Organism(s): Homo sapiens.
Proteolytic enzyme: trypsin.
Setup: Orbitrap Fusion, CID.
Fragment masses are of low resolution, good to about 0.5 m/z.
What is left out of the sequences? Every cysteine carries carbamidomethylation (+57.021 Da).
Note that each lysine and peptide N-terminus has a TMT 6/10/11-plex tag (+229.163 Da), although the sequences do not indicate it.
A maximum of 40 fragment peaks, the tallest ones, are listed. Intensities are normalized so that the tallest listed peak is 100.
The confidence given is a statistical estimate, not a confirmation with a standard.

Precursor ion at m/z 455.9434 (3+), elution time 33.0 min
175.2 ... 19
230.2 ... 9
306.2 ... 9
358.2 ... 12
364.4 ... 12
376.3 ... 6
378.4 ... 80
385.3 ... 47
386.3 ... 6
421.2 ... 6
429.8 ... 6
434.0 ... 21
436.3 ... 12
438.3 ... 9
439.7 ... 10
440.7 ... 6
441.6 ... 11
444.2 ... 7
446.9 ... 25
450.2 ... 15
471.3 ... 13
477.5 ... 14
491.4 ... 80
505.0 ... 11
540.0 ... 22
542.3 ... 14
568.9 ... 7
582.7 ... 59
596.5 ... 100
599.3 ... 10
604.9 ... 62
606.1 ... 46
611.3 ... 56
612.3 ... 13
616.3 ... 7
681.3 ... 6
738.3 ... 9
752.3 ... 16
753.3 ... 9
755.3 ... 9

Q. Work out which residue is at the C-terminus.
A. R (arginine).

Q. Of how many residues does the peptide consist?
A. The peptide is 10 residues long.

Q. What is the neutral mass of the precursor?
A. Neutral mass: 1364.808 Da; formula: (m/z − 1.00728) × 3.

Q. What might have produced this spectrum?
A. QLAGRPEPLR
Confidence: 0.99

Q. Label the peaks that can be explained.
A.
175.2 y(1) +R
385.3 y(3) +PL
611.3 y(5) +PE
306.2 y(5)++
505.0 y(9)++
358.2 b(1) +Q
471.3 b(2) +L
542.3 b(3) +A
599.3 b(4) +G
378.4 b(5)++ +R
491.4 b(7)++ +PE
540.0 b(8)++ +P
596.5 b(9)++ +L
450.2 parent-H2O+++
386.3 y(3) iso1
612.3 y(5) iso1

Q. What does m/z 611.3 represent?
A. m/z 611.3 is assigned as y(5), that is, the last 5 residues (PEPLR), charge 1+.

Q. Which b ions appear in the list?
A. b1, b2, b3, b4, b5, b7, b8 and b9.

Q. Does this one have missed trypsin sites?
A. The peptide contains none.